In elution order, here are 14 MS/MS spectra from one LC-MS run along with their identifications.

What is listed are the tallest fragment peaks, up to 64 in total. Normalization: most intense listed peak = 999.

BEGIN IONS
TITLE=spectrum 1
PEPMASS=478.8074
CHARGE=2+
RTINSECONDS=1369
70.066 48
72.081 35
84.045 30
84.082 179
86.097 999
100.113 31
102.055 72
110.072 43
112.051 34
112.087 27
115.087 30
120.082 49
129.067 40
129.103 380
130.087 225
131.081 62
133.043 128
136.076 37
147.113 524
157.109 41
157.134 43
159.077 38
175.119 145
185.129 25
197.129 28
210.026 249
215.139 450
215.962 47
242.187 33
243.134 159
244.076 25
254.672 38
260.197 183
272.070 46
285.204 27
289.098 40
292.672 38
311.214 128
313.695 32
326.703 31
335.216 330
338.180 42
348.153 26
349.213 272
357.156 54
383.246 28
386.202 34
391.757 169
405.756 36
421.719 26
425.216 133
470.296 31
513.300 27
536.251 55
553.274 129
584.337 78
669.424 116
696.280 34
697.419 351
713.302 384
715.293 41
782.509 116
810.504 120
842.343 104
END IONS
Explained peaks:
147.113 y1
260.197 y2
285.204 b2
513.300 b4
584.337 b5
292.672 b5(2+)
697.419 b6
349.213 b6(2+)
810.504 b7
405.756 b7(2+)
129.103 y1-H2O
130.087 y1-NH3
242.187 y2-H2O
669.424 a6
782.509 a7
470.296 precursor-NH3(2+)
70.066 P immonium
84.082 K-NH3 immonium
86.097 L/I immonium
112.087 R-NH3 immonium
Suggested sequence: RKPMALIK
Reliability: probable, 90%
Probable co-eluting peptide: LEC(cam)QSYR, charge 2, m/z 478.22; its peaks: y1 175.119, b2 243.134, y2 338.180, y3 425.216, y4 553.274, y5 713.302, y6 842.343

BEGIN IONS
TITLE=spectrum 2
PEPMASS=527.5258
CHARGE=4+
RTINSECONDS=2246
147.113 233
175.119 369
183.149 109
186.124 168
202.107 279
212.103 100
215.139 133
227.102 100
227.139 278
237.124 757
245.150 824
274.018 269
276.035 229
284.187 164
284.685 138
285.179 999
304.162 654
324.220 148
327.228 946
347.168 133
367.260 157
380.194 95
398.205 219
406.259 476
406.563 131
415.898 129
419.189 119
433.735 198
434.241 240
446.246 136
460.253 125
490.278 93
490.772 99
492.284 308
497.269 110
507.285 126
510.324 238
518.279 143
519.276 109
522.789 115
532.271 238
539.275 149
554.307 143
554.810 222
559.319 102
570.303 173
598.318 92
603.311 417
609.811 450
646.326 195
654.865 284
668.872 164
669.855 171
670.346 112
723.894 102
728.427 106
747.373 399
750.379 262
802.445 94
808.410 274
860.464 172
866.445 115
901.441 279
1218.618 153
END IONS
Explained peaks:
175.119 y1
304.162 y2
419.189 y3
532.271 y4
603.311 y5
750.379 y6
1218.618 y10
609.811 y10(2+)
808.410 y14(2+)
539.275 y14(3+)
492.284 b4
860.464 y7-H2O
237.124 a2
398.205 PDGK internal
Suggested sequence: TYKVPDGKPENKFALDER
Reliability: probable, 90%

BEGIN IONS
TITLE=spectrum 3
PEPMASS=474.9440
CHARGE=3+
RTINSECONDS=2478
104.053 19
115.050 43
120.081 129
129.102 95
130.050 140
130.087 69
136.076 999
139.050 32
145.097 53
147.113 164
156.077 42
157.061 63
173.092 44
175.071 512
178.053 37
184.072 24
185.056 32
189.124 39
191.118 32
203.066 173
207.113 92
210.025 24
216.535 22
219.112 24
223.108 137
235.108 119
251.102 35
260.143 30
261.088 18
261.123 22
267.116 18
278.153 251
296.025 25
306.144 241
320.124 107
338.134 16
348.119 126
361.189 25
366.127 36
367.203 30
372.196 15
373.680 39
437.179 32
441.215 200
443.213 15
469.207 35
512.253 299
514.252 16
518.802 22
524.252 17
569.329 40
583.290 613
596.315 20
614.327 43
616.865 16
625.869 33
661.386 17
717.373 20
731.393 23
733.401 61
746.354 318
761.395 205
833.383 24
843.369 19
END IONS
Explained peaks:
518.802 y9(2+)
569.329 y10(2+)
625.869 y11(2+)
661.386 y12(2+)
173.092 b2
616.865 y11-H2O(2+)
145.097 a2
Suggested sequence: TALTIGIAVDHRR
Reliability: probable, 90%
Probable co-eluting peptide: DSYAAYMK, charge 2, m/z 474.71; its peaks: y1 147.113, b2 203.066, y2 278.153, b3 366.127, y3 441.215, y4 512.253, y5 583.290, y6 746.354, y7 833.383

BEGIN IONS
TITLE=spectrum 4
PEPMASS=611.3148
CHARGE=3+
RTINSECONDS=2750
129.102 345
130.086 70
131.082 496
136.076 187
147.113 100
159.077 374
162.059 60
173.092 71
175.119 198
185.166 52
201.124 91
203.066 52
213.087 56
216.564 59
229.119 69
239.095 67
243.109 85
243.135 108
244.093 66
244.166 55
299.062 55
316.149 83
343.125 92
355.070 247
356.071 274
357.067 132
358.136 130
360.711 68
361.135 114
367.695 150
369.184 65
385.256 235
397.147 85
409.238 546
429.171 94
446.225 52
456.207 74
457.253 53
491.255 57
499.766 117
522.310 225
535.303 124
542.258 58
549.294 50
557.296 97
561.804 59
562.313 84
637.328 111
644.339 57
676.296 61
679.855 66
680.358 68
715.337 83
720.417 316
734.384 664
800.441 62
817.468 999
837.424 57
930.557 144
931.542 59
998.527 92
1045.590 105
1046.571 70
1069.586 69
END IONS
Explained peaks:
175.119 y1
385.256 y3
522.310 y4
720.417 y6
360.711 y6(2+)
817.468 y7
409.238 y7(2+)
930.557 y8
1045.590 y9
644.339 y11(2+)
679.855 y12(2+)
837.424 y15(2+)
159.077 b2
361.135 b4
800.441 y7-NH3
343.125 b4-H2O
456.207 b5-H2O
715.337 b14-H2O(2+)
131.082 a2
201.124 DL-CO internal
203.066 SD internal
229.119 DL internal
243.109 NQ internal
244.093 QD internal
316.149 SDL internal
358.136 NQD internal
429.171 ANQD internal
680.358 y12(2+) 13C
Suggested sequence: SASDLANQDLPPTHPIR
Reliability: confident, 99%

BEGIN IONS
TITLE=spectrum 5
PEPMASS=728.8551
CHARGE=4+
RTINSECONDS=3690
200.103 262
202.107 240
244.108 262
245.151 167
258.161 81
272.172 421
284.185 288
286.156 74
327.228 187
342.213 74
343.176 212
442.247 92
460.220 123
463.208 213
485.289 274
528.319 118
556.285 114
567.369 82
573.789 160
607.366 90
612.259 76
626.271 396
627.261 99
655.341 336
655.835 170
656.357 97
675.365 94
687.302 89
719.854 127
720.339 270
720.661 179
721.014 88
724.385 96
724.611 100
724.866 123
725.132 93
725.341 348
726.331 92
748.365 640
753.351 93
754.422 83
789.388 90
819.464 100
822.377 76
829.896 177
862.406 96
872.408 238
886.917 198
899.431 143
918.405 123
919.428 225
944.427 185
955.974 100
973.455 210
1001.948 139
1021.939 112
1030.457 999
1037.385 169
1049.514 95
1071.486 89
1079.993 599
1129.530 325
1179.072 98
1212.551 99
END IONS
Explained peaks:
272.172 y2
655.341 y12(2+)
719.854 y13(2+)
748.365 y14(2+)
829.896 y15(2+)
886.917 y16(2+)
944.427 y17(2+)
1001.948 y18(2+)
1030.457 y19(2+)
687.302 y19(3+)
1079.993 y20(2+)
720.339 y20(3+)
1129.530 y21(2+)
753.351 y21(3+)
1179.072 y22(2+)
200.103 b3
556.285 b6
754.422 b8
1021.939 y19-NH3(2+)
1071.486 y20-NH3(2+)
244.108 GW internal
258.161 WV-CO internal
286.156 WV internal
343.176 GWV internal
442.247 GWVV internal
Suggested sequence: AAGLGWVVVGDDNYGEGSSREHAALEPR
Reliability: probable, 90%

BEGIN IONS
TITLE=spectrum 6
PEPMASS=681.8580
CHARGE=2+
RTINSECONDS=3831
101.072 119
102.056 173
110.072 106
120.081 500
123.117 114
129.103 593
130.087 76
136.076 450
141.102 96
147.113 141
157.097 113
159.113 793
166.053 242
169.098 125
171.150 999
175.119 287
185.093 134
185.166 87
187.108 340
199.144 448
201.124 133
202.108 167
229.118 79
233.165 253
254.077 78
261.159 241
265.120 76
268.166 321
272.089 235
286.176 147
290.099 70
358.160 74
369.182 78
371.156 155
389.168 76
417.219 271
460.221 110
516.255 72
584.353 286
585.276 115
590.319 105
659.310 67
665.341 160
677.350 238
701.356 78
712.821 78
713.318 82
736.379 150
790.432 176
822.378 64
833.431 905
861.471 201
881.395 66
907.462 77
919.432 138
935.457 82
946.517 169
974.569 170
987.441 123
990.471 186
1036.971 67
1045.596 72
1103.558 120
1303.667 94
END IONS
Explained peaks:
147.113 y1
590.319 y6
677.350 y7
790.432 y8
861.471 y9
290.099 b3
389.168 b4
129.103 y1-H2O
130.087 y1-NH3
272.089 b3-H2O
371.156 b4-H2O
Suggested sequence: DSSVLAISGGDLTK
Reliability: probable, 90%

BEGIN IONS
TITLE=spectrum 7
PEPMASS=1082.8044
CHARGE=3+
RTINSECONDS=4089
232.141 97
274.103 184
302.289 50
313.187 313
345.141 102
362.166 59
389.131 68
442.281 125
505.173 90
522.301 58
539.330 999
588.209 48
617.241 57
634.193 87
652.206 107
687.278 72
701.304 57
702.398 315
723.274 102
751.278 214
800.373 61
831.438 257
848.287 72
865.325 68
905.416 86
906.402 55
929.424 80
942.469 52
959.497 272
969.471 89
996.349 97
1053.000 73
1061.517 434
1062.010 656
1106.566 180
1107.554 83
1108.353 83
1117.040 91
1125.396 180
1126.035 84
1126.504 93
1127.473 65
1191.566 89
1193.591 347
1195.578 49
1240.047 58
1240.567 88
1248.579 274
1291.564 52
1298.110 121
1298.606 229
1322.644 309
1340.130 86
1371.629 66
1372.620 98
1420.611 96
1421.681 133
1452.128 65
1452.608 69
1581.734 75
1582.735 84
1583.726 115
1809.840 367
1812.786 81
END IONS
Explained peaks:
232.141 y2
442.281 y4
539.330 y5
702.398 y6
831.438 y7
959.497 y8
1106.566 y9
1193.591 y10
1322.644 y11
1581.734 y13
1809.840 y15
905.416 y15(2+)
969.471 y16(2+)
1061.517 y18(2+)
1126.035 y19(2+)
1191.566 y20(2+)
1248.579 y21(2+)
1298.110 y22(2+)
1371.629 y23(2+)
274.103 b3
345.141 b4
505.173 b5
652.206 b6
751.278 b7
865.325 b8
996.349 b9
1125.396 b10
522.301 y5-NH3
942.469 y8-NH3
1053.000 y18-NH3(2+)
1117.040 y19-H2O(2+)
1240.047 y21-NH3(2+)
588.209 b6-CH4SO
634.193 b6-H2O
687.278 b7-CH4SO
848.287 b8-NH3
313.187 PSK internal
389.131 PMC(cam) internal
617.241 PMC(cam)VE internal
1298.606 y22(2+) 13C
1582.735 y13 13C
1583.726 y13 13C2
Suggested sequence: TGDAC(cam)M(ox)VNMEPSKPMC(cam)VESFQEYPPLGR
Reliability: confident, 99%

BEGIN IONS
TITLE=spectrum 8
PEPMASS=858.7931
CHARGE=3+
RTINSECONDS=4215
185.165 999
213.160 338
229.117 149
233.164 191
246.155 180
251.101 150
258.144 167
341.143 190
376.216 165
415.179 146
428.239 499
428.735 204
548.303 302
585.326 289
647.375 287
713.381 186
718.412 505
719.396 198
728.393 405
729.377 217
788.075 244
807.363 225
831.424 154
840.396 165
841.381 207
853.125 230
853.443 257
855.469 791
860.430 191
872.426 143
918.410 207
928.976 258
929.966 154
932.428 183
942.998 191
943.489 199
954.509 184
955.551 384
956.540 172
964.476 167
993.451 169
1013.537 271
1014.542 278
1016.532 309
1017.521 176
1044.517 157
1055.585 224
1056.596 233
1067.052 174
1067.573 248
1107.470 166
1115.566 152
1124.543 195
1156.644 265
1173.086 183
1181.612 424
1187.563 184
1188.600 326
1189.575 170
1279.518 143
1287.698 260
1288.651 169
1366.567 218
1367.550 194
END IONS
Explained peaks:
376.216 y3
548.303 y5
647.375 y6
718.412 y7
855.469 y8
428.239 y8(2+)
1055.585 y10
1156.644 y11
942.998 y18(2+)
1016.532 y19(2+)
1067.052 y20(2+)
1181.612 y22(2+)
788.075 y22(3+)
213.160 b2
1287.698 b12
928.976 b17(2+)
258.144 y2-NH3
1115.566 y21-H2O(2+)
1173.086 y22-NH3(2+)
185.165 a2
853.125 precursor-NH3(3+)
1056.596 y10 13C
Suggested sequence: VINDTFGLKEGLMTTVHAVTATQK
Reliability: confident, 99%

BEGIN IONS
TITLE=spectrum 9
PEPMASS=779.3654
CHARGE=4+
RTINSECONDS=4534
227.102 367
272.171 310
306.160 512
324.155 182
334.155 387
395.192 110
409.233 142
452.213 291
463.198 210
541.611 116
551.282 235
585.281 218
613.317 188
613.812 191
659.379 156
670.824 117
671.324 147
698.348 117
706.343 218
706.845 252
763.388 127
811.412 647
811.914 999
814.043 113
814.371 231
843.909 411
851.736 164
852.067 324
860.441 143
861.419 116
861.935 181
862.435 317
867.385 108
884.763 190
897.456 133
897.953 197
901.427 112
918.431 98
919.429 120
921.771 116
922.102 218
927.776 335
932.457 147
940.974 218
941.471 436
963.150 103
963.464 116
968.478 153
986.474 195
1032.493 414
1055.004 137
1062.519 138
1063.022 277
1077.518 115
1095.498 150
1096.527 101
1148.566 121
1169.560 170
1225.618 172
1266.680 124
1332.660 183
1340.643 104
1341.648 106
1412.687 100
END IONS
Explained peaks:
860.441 y7
1032.493 y9
1169.560 y10
585.281 y10(2+)
843.909 y15(2+)
901.427 y16(2+)
986.474 y18(2+)
1055.004 y19(2+)
814.043 y22(3+)
851.736 y23(3+)
884.763 y24(3+)
927.776 y25(3+)
334.155 b2
463.198 b3
306.160 a2
814.371 y22(3+) 13C
852.067 y23(3+) 13C
Suggested sequence: FWEVISDEHGIDPTGVYHGDSDLQLER
Reliability: probable, 90%

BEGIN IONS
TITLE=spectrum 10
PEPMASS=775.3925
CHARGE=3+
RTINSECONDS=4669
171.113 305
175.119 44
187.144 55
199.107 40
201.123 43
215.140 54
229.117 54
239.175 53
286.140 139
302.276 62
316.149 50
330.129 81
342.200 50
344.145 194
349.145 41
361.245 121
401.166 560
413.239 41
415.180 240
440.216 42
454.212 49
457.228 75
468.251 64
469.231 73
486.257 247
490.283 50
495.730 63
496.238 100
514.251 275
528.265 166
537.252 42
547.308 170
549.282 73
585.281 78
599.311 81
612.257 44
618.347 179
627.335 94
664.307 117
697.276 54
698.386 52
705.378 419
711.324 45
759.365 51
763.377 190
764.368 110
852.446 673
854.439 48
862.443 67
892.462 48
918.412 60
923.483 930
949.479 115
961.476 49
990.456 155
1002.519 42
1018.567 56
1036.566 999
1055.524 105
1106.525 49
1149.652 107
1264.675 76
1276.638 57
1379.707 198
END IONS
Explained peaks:
175.119 y1
549.282 y4
664.307 y5
763.377 y6
862.443 y7
949.479 y8
1055.524 y19(2+)
215.140 b2
892.462 b8
1276.638 b12
486.257 b9-H2O(2+)
187.144 a2
Suggested sequence: LTGMSFRVPTADVSVVDLTC(cam)R
Reliability: probable, 90%
Probable co-eluting peptide: AVDDILAFSAGETIK, charge 2, m/z 775.41; its peaks: b2 171.113, b3 286.140, y3 361.245, b4 401.166, y4 490.283, b5 514.251, y5 547.308, y6 618.347, b6 627.335, y7 705.378, y8 852.446, y9 923.483, y10 1036.566, y11 1149.652, y12 1264.675, y13 1379.707

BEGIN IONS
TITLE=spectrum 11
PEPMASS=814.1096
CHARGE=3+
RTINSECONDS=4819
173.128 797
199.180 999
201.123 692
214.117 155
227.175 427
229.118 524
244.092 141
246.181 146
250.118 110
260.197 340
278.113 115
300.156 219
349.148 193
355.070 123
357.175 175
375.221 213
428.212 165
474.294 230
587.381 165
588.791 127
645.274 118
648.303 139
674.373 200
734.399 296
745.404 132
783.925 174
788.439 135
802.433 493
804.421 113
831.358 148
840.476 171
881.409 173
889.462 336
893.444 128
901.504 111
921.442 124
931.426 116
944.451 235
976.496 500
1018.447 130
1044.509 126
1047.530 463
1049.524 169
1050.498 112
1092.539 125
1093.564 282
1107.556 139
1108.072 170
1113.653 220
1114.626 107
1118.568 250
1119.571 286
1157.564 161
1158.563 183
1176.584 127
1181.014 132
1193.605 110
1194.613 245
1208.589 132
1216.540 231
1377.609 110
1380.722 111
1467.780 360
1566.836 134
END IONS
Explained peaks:
260.197 y2
375.221 y3
474.294 y4
587.381 y5
1380.722 y13
1467.780 y14
734.399 y14(2+)
1566.836 y15
783.925 y15(2+)
840.476 y16(2+)
1107.556 y21(2+)
227.175 b2
1157.564 b12-NH3
199.180 a2
244.092 ADG internal
349.148 GYQ internal
1158.563 b12-NH3 13C
Suggested sequence: LIADGYQLVSGGTDNHLVLVDLK
Reliability: probable, 90%
Probable co-eluting peptide: DLAGAGC(cam)SVIVNYAASSGAAEEVVK, charge 3, m/z 813.40; its peaks: b2 229.118, y2 246.181, b3 300.156, b4 357.175, b5 428.212, y6 674.373, y7 745.404, y8 802.433, y9 889.462, b10 944.451, y10 976.496, y11 1047.530, y12 1118.568

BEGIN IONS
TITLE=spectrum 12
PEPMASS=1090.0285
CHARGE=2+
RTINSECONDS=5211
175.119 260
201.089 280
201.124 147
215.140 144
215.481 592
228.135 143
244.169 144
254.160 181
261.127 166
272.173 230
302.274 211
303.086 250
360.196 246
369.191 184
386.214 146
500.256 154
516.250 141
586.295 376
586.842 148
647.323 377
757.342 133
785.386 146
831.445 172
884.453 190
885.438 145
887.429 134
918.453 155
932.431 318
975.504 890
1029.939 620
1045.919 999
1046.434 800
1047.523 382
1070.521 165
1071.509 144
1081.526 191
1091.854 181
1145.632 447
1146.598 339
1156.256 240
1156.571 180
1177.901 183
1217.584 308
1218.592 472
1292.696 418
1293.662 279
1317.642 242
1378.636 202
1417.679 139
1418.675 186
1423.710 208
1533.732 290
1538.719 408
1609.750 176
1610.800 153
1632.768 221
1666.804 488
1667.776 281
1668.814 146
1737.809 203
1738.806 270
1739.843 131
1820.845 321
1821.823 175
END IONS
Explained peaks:
175.119 y1
586.295 y5
785.386 y7
884.453 y8
1070.521 y10
1217.584 y11
1417.679 y13
261.127 b2
360.196 b3
647.323 b6
1081.526 precursor-NH3(2+)
1418.675 y13 13C
Suggested sequence: M(ox)LVGMVDTVFADVAQPDQAR
Reliability: probable, 90%

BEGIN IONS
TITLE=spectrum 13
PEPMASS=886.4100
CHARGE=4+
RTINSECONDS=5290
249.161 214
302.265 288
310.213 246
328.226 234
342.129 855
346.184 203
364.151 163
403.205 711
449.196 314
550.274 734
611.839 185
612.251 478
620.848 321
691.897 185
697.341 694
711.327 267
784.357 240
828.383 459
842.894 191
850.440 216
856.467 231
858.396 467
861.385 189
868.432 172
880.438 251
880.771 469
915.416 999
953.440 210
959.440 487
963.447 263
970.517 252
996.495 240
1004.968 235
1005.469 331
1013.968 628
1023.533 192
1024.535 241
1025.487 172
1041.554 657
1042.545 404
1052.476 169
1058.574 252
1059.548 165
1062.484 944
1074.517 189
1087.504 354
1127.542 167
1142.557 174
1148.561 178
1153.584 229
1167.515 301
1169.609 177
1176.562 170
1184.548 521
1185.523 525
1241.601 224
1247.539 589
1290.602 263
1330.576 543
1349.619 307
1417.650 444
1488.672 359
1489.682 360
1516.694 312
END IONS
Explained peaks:
346.184 y4
403.205 y5
550.274 y6
697.341 y7
828.383 y8
915.416 y9
1062.484 y10
1290.602 y12
1516.694 y14
1153.584 b10
963.447 b19(2+)
1013.968 b20(2+)
1184.548 b23(2+)
850.440 b7-H2O
1004.968 b20-H2O(2+)
1005.469 b20-NH3(2+)
1349.619 b26-NH3(2+)
1488.672 b28-NH3(2+)
249.161 a2
342.129 PED internal
Suggested sequence: LYDKYGKEGVESEGGAGGQTPEDIFSMFFGGGGR
Reliability: probable, 90%

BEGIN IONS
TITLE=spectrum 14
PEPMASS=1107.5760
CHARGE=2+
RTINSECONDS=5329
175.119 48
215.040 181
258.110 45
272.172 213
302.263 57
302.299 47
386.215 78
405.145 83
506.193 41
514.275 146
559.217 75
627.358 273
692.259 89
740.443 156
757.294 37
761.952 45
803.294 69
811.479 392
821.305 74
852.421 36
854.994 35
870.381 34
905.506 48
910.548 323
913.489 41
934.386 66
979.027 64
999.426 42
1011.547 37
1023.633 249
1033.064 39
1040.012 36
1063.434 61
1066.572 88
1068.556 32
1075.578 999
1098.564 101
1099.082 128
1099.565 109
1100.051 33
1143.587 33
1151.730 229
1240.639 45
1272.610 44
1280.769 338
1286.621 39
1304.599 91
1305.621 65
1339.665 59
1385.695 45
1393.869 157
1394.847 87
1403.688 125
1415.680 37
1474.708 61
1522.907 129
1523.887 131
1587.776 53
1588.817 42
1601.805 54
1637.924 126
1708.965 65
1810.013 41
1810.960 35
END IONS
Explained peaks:
175.119 y1
272.172 y2
386.215 y3
514.275 y4
627.358 y5
740.443 y6
811.479 y7
910.548 y8
1023.633 y9
1151.730 y10
1280.769 y11
1393.869 y12
1522.907 y13
761.952 y13(2+)
1637.924 y14
1708.965 y15
854.994 y15(2+)
1810.013 y16
905.506 y16(2+)
979.027 y17(2+)
258.110 b3
405.145 b4
506.193 b5
692.259 b7
821.305 b8
934.386 b9
1063.434 b10
1304.599 b12
1403.688 b13
1474.708 b14
559.217 b6-H2O
803.294 b8-H2O
870.381 b9-CH4SO
999.426 b10-CH4SO
1075.578 precursor-CH4SO(2+)
1098.564 precursor-H2O(2+)
Suggested sequence: AGEM(ox)TADEIEKLVAIIQNPR
Reliability: confident, 99%

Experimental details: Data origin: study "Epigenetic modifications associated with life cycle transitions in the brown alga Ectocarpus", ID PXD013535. This one is from Ectocarpus siliculosus. Recorded for this sample: strain: Ec32; material: histones from isolated nuclei; extract: acid-extracted histones, SDS-PAGE gel band, protease digest. The enzyme used for digestion was trypsin. How were the spectra acquired? On Q Exactive HF-X, using HCD.